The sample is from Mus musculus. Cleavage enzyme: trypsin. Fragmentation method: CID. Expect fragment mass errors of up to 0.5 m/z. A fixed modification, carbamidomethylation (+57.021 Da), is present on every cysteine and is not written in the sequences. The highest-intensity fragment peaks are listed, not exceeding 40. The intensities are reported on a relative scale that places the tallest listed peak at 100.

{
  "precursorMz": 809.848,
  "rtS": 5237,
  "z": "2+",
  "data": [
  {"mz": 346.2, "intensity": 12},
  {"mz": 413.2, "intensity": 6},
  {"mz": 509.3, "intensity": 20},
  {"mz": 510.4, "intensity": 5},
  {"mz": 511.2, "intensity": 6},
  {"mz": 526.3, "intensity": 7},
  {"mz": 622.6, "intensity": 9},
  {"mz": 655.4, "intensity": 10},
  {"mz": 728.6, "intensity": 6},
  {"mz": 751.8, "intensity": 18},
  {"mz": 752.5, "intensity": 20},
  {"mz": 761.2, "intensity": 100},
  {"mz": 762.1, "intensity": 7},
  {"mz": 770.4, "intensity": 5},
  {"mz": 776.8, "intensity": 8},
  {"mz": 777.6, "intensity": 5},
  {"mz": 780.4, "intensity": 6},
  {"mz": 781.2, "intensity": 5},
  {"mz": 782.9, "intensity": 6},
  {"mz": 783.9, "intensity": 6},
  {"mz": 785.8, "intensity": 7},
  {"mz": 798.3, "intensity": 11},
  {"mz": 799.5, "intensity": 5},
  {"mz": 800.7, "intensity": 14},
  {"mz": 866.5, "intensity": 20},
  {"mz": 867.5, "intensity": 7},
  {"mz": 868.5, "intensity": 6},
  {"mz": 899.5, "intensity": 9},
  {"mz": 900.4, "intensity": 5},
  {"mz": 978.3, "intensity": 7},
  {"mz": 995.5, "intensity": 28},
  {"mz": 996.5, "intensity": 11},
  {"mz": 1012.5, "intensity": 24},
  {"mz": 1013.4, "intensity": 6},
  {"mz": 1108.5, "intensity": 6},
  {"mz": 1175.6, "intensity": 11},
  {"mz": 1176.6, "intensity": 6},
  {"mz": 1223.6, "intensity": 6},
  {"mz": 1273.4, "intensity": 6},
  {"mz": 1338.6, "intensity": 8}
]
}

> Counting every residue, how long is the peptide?
Its length is 13 residues.

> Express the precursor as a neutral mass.
Neutral mass = 2 × (m/z − 1.00728) = 1617.681 Da.

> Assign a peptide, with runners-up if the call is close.
S[+79.9663]IDDLEDELYAQK
P(correct): 99%

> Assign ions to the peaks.
mz,ion
346.2,y3
413.2,b4-98
509.3,y4
510.4,y4 iso1
511.2,b4
526.3,b5-98
622.6,y5
655.4,b6-98
761.2,prec-98(2+)
770.4,b7-98
800.7,prec-18(2+)
866.5,y7
867.5,y7 iso1
899.5,b8-98
900.4,b8-98 iso1
995.5,y8
996.5,y8 iso1
1012.5,b9-98
1013.4,b9-98 iso1
1108.5,y9
1175.6,b10-98
1176.6,b10-98 iso1
1223.6,y10
1273.4,b10
1338.6,y11

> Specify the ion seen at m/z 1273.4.
The m/z 1273.4 peak is b10, meaning the first 10 residues (SIDDLEDELY), charge 1+.

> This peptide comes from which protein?
Tropomyosin alpha-1 chain (Tpm1, P58771), residues 252 to 264.